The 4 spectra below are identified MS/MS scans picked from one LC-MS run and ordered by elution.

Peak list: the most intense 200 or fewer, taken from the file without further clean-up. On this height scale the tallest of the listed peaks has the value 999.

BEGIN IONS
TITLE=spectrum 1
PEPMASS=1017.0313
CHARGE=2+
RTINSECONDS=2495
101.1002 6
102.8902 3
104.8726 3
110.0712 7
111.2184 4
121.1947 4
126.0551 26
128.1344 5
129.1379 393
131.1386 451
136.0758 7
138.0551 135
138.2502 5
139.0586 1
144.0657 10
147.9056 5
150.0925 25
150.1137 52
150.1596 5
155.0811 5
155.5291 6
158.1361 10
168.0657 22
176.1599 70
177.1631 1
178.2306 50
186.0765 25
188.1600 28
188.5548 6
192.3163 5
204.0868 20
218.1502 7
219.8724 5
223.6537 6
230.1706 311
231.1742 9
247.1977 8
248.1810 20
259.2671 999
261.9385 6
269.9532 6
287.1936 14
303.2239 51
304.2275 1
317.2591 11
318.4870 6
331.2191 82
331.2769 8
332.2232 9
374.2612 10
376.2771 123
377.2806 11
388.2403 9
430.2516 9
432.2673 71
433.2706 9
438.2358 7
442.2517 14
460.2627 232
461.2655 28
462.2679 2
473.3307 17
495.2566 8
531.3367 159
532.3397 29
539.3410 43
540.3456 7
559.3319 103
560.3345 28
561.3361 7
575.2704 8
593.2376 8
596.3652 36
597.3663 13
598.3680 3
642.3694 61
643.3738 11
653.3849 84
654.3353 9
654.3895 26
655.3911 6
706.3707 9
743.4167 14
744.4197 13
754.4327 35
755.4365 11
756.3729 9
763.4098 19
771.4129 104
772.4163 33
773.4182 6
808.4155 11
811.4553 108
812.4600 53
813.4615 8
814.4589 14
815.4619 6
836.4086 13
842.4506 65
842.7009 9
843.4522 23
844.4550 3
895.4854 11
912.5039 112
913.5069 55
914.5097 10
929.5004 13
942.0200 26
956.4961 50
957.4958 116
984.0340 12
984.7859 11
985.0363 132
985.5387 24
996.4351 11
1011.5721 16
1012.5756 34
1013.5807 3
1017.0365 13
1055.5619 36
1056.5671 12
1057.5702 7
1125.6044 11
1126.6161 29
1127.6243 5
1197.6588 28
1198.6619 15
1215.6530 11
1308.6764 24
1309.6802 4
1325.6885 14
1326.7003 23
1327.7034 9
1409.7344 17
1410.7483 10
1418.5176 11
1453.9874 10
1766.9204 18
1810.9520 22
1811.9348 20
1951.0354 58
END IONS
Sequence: [TMT6plex]-TEVM[Oxidation]EANVTGTGGYK[TMT6plex] selected as M+2 (prob. 99%)
Modified residues: a TMT 6/10/11-plex tag on the N-terminus, oxidation on M4 and a TMT 6/10/11-plex tag on K15 | Taxon: Bacillus subtilis
Peak assignments: reporter ion (128.1344), reporter ion (129.1379), reporter ion (131.1386), Y immonium (136.0758), intact tag (230.1706), intact tag isotope (231.1742), a1 (303.2239), a1 isotope (304.2275), b1 (331.2191), b1 isotope (332.2232), y1 (376.2771), y1 isotope (377.2806), a2 (432.2673), a2 isotope (433.2706), b2-H2O (442.2517), b2 (460.2627), b2 isotope (461.2655), b2 2nd isotope (462.2679), a3 (531.3367), a3 isotope (532.3397), y2 (539.3410), y2 isotope (540.3456), b3 (559.3319), b3 isotope (560.3345), b3 2nd isotope (561.3361), y3 (596.3652), y3 isotope (597.3663), y3 2nd isotope (598.3680), b4-CH4SO (642.3694), b4-CH4SO isotope (643.3738), y4 (653.3849), y4 isotope (654.3895), y4 2nd isotope (655.3911), b4 (706.3707), y5 (754.4327), y5 isotope (755.4365), b5-CH4SO (771.4129), b5-CH4SO isotope (772.4163), b5-CH4SO 2nd isotope (773.4182), y6 (811.4553), y6 isotope (812.4600), y6 2nd isotope (813.4615), b6-CH4SO (842.4506), b6-CH4SO isotope (843.4522), b6-CH4SO 2nd isotope (844.4550), y7 (912.5039), y7 isotope (913.5069), y7 2nd isotope (914.5097), b7-CH4SO (956.4961), b7-CH4SO isotope (957.4958), p-CH4SO++ (984.0340), y8 (1011.5721), y8 isotope (1012.5756), y8 2nd isotope (1013.5807), b8-CH4SO (1055.5619), b8-CH4SO isotope (1056.5671), b8-CH4SO 2nd isotope (1057.5702), y11-NH3 (1308.6764), y11-NH3 isotope (1309.6802), y11 (1325.6885), y11 isotope (1326.7003), y11 2nd isotope (1327.7034)

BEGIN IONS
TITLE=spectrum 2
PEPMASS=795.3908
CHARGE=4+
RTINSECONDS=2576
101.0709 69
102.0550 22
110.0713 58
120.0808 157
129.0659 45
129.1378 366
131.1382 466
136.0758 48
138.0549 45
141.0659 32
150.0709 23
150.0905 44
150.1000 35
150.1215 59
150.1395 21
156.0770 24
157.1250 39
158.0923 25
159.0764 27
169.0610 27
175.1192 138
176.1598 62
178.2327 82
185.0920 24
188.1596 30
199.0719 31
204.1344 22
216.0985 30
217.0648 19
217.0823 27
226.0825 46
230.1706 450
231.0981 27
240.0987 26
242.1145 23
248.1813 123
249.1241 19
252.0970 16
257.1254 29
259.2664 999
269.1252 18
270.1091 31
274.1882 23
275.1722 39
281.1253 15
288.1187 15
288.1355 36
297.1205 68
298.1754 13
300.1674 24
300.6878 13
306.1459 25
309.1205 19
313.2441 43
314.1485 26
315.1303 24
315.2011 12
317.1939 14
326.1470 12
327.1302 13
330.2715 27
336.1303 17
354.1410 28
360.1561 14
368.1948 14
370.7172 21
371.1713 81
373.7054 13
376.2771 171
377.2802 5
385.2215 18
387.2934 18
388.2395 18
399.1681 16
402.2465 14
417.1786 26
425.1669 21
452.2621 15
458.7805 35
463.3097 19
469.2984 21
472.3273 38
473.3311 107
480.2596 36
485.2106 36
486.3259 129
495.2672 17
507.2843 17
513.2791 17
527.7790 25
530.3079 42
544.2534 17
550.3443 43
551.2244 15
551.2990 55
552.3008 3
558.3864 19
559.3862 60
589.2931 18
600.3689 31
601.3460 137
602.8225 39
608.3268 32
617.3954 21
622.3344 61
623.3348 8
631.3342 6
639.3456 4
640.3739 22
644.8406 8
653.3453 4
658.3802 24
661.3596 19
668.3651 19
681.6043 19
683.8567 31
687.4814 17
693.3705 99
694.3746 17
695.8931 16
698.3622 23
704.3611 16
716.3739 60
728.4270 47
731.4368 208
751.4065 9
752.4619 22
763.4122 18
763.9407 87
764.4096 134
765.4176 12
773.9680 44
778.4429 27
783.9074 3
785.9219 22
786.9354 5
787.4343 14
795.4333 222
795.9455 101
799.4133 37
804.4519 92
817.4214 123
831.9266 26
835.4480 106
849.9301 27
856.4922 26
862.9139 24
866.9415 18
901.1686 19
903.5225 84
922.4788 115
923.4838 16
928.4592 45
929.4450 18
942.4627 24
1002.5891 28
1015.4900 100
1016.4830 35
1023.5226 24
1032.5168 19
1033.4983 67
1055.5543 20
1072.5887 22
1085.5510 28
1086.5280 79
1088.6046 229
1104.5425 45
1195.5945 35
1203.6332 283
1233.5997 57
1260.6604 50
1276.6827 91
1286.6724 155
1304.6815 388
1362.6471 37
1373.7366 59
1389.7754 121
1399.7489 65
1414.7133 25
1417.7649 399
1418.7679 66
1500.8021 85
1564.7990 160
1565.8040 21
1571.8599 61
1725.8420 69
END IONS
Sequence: [TMT6plex]-AK[TMT6plex]EEGN[Deamidated]DTIM[Oxidation]C[Carbamidomethyl]ASTGNTSAAAAAYAAR selected as M+1 (prob. 90%)
Modified residues: a TMT 6/10/11-plex tag on the N-terminus, a TMT 6/10/11-plex tag on K2, deamidation on N6, oxidation on M10 and carbamidomethylation on C11 | Taxon: Bacillus subtilis
Peak assignments: E immonium (102.0550), reporter ion (129.1378), reporter ion (131.1382), Y immonium (136.0758), y1-NH3 (158.0923), y1 (175.1192), intact tag (230.1706), y3-NH3 (300.1674), AAY internal (306.1459), y3 (317.1939), STGN internal (360.1561), b4++ (458.7805), y4 (480.2596), y5 (551.2990), y5 isotope (552.3008), y6 (622.3344), y6 isotope (623.3348), y7 (693.3705), y7 isotope (694.3746), y8 (764.4096), y8 isotope (765.4176), y9 (835.4480), b11++ (862.9139), y10 (922.4788), y10 isotope (923.4838), y11 (1023.5226), b6 (1088.6046), b7 (1203.6332), a8 (1276.6827), b8-H2O (1286.6724), b8 (1304.6815), a9 (1389.7754), b9-H2O (1399.7489), b9 (1417.7649), b9 isotope (1418.7679), b10-CH4SO (1500.8021), b10 (1564.7990), b10 isotope (1565.8040)

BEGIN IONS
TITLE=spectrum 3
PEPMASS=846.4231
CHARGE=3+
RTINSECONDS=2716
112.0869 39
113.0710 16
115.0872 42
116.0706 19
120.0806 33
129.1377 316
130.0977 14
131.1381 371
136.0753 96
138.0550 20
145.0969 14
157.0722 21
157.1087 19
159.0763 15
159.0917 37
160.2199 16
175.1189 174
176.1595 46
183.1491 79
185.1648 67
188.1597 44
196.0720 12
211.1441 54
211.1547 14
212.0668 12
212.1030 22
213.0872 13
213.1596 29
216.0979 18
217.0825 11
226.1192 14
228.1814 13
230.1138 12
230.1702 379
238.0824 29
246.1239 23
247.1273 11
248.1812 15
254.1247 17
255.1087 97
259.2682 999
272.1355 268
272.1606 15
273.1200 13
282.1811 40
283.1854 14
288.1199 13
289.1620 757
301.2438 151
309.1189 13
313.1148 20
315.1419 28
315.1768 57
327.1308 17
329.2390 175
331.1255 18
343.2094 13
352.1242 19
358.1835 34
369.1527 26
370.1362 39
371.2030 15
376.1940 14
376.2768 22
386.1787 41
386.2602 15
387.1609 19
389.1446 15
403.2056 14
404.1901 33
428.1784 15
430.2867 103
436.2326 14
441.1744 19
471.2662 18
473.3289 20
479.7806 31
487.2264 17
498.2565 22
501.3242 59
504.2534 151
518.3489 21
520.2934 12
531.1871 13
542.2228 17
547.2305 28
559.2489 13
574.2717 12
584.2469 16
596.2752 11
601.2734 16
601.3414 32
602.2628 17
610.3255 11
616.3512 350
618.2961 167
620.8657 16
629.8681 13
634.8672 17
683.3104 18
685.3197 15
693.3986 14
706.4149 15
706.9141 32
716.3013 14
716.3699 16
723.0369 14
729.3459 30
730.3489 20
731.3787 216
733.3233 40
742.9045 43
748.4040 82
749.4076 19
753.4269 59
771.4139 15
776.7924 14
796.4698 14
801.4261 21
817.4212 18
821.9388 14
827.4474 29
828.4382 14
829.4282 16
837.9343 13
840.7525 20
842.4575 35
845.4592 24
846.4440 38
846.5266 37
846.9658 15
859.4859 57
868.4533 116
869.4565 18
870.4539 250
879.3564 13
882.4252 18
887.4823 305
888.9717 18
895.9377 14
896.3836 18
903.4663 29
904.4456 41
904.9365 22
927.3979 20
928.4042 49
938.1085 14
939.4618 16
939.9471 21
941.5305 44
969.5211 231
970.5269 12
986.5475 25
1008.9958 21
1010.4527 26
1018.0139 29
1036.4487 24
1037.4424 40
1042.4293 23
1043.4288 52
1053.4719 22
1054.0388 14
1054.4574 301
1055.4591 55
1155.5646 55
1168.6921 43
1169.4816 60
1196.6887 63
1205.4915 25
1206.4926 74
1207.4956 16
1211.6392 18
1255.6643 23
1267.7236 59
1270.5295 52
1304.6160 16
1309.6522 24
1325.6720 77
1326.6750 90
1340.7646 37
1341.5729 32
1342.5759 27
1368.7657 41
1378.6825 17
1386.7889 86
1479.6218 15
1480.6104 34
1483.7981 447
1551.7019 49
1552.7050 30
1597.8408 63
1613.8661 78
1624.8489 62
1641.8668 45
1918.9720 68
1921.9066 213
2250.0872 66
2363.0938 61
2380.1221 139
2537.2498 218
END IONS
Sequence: [TMT6plex]-VTADDRVPLATDGTYN[Deamidated]NTNNR (prob. 90%); alternatively [TMT6plex]-VTADDRVPLATDGTYNN[Deamidated]TNNR (prob. 5%)
Modified residues: a TMT 6/10/11-plex tag on the N-terminus and deamidation on N16 | Mass error: +4.7 ppm | Taxon: Bacillus subtilis
Peak assignments (best match): R-NH3 immonium (112.0869), reporter ion (129.1377), reporter ion (131.1381), Y immonium (136.0753), y1-H2O (157.1087), GT internal (159.0763), y1 (175.1189), PL-CO internal (183.1491), PL internal (211.1441), NT internal (216.0979), TD internal (217.0825), intact tag (230.1702), y2-NH3 (272.1355), PLA internal (282.1811), PLA internal isotope (283.1854), TAD internal (288.1199), y2 (289.1620), a1 (301.2438), N[Deamidated]NT-H2O internal (313.1148), b1 (329.2390), N[Deamidated]NT internal (331.1255), DRV internal (371.2030), y3-NH3 (386.1787), DDR internal (387.1609), y3 (403.2056), b2 (430.2867), a3 (473.3289), y4-NH3 (487.2264), PLATD internal (498.2565), b3 (501.3242), y4 (504.2534), y5-NH3 (601.2734), b4 (616.3512), y5 (618.2961), y6-NH3 (716.3013), b5 (731.3787), y6 (733.3233), p-NH3+++ (840.7525), a6 (859.4859), b6-NH3 (870.4539), y7-NH3 (879.3564), b6 (887.4823), y7 (896.3836), b7-NH3 (969.5211), b7-NH3 isotope (970.5269), b7 (986.5475), b17-NH3++ (1008.9958), y18-NH3++ (1010.4527), y9-H2O (1036.4487), y9 (1054.4574), y9 isotope (1055.4591), a9 (1168.6921), y10 (1169.4816), b9 (1196.6887), b10 (1267.7236), y11 (1270.5295), y12 (1341.5729), y12 isotope (1342.5759), b11 (1368.7657), b12 (1483.7981), y14 (1551.7019), y14 isotope (1552.7050), a14 (1613.8661), b14-NH3 (1624.8489), b14 (1641.8668), y17 (1921.9066), p (2537.2498)

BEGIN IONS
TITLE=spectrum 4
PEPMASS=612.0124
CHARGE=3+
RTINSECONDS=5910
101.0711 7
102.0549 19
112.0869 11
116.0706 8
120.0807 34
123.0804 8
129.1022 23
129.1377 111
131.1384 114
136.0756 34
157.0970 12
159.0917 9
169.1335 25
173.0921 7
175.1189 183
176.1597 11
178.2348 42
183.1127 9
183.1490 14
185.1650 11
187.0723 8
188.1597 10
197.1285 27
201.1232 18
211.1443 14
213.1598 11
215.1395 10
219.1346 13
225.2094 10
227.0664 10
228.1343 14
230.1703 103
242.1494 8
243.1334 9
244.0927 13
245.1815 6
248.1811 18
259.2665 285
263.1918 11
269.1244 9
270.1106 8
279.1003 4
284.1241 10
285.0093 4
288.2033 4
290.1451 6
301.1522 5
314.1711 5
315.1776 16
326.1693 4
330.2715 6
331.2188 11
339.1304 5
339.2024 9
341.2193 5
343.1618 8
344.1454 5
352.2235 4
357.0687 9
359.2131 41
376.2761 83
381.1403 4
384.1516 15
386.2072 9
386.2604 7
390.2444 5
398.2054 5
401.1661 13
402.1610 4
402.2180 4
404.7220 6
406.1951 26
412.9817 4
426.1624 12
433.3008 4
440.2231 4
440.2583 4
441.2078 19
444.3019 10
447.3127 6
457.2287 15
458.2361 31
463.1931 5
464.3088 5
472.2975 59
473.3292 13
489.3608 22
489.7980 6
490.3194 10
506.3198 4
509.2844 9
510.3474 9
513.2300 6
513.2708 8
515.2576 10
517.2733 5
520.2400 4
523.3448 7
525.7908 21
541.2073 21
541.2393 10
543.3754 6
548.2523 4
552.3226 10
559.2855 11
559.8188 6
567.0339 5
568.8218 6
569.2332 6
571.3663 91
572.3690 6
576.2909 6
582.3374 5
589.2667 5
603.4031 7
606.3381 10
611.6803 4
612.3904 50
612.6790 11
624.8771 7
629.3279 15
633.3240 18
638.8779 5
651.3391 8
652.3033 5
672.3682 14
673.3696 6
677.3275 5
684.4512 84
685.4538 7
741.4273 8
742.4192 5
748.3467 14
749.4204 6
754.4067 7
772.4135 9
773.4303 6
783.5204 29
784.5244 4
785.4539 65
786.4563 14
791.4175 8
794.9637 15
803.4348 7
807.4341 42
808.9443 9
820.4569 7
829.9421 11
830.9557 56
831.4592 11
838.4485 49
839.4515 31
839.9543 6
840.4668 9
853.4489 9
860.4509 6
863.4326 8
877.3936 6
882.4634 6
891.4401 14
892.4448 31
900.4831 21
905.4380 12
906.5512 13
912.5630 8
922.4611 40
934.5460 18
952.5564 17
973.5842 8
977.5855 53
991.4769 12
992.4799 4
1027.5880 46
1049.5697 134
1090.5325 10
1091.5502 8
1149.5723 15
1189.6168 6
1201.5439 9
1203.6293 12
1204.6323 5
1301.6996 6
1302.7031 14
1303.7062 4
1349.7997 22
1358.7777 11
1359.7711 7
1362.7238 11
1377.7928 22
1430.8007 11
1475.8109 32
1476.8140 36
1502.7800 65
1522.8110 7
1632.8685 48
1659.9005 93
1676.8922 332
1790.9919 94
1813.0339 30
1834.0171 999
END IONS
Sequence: [TMT6plex]-EIVLVEDILTPADR plus a sodium ion in place of a proton (+21.982 Da), site not determined (prob. 90%)
Taxon: Bacillus subtilis
Peak assignments: E immonium (102.0549), R-NH3 immonium (112.0869), reporter ion (129.1377), reporter ion (131.1384), y1 (175.1189), intact tag (230.1703), PAD internal (284.1241), y2 (290.1451), a1 (331.2188), b1 (359.2131), y4-H2O (440.2231), y4-NH3 (441.2078), a2 (444.3019), y4 (458.2361), b2 (472.2975), a3 (543.3754), y5 (559.2855), b3 (571.3663), b3 isotope (572.3690), p-NH3+++ (606.3381), y6 (672.3682), y6 isotope (673.3696), b4 (684.4512), b4 isotope (685.4538), b5 (783.5204), b5 isotope (784.5244), y7 (785.4539), y7 isotope (786.4563), y8-NH3 (905.4380), b6 (912.5630), y8 (922.4611), b7 (1049.5697), b10-H2O (1358.7777), b10-H2O isotope (1359.7711), y12 (1362.7238), y13 (1475.8109), y13 isotope (1476.8140), b13 (1659.9005), p (1834.0171)

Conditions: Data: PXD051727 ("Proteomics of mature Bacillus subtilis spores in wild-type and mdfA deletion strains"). The sample under study is from Bacillus subtilis PY79. The proteins were cleaved with trypsin. What were the spectra measured on? Orbitrap Fusion.